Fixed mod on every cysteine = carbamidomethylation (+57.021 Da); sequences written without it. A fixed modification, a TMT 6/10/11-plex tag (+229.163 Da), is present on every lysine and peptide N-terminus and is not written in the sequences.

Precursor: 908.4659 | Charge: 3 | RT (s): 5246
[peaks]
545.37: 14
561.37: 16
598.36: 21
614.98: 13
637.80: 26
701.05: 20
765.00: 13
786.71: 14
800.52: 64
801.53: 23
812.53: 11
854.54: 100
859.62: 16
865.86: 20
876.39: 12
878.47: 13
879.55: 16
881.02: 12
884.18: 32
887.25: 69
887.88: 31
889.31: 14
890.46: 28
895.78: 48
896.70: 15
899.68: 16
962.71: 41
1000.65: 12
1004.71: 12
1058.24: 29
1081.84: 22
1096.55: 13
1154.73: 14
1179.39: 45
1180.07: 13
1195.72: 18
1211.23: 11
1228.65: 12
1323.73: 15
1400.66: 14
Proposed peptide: QNSQLPAQVQN(+0.98)GPSQEELEIQR (moderate)
Fragment annotation:
  800.52 b5
  895.78 b15-H2O²⁺
  962.71 y17²⁺
  801.53 b5 M+1
  701.05 y12²⁺
  1195.72 b9
  879.55 b6-H2O
  1323.73 b10
  1400.66 y12
  1154.73 b19²⁺
  545.37 y4
  614.98 y10²⁺
  1096.55 b8
  878.47 y15²⁺
  765.00 y13²⁺
  1228.65 y10
  1211.23 b20²⁺

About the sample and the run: Organism: Homo sapiens. Proteins were cut into peptides with trypsin. Instrument: Orbitrap Fusion Lumos, CID. Fragments were measured at unit resolution, so match them within 0.5 m/z.